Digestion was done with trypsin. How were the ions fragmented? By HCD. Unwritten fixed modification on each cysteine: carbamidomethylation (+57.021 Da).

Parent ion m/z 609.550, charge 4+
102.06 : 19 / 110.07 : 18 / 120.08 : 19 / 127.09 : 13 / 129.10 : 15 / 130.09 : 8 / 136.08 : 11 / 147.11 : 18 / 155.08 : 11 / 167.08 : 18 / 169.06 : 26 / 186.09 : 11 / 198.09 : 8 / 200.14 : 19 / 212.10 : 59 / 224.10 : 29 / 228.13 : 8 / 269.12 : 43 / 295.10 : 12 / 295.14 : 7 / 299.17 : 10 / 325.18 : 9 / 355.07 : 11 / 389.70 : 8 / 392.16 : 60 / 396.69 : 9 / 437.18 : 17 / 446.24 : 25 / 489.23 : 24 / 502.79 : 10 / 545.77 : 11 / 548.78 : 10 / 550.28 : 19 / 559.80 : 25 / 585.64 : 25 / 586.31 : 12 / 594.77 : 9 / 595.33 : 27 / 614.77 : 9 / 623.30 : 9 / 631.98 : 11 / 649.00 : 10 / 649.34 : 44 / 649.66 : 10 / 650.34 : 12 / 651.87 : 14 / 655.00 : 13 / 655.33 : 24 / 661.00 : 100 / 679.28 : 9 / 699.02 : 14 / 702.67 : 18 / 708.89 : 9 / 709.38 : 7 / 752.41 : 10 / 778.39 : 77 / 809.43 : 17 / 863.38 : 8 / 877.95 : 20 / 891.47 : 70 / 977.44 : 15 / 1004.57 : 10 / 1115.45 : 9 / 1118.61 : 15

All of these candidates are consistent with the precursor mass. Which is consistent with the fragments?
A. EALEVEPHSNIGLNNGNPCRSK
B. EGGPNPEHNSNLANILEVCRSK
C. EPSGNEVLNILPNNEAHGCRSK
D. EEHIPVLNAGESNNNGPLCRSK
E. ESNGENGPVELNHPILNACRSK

Candidate B, EGGPNPEHNSNLANILEVCRSK. Matches among the b and y ions: 3 for A, 21 for B, 2 for C, 2 for D and 3 for E.

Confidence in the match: 0.99
Ions assigned: y17³⁺ = 661.00, y6 = 778.39, y7 = 891.47, int. PN = 212.10, y5 = 649.34, int. GPN = 269.12, y10²⁺ = 595.33, b2-H2O = 169.06, y9²⁺ = 559.80, y15³⁺ = 585.64, y7²⁺ = 446.24, y15²⁺ = 877.95, a1 = 102.06, y4 = 550.28, int. NL-CO = 200.14, y1 = 147.11, imm. H = 110.07, y14²⁺ = 809.43, b5-H2O = 437.18, y1-H2O = 129.10, y9 = 1118.61, y11²⁺ = 651.87, y18³⁺ = 699.02, int. GP-CO = 127.09, y10-H2O²⁺ = 586.31, int. AN = 186.09, int. GP = 155.08, y13²⁺ = 752.41, y19⁴⁺ = 548.78, y8 = 1004.57, y8²⁺ = 502.79, int. NLA = 299.17, y5²⁺ = 325.18, y12²⁺ = 708.89, b11-H2O = 1115.45, b12-H2O²⁺ = 614.77, int. PEHNSN = 679.28, y1-NH3 = 130.09, int. NL = 228.13, y6²⁺ = 389.70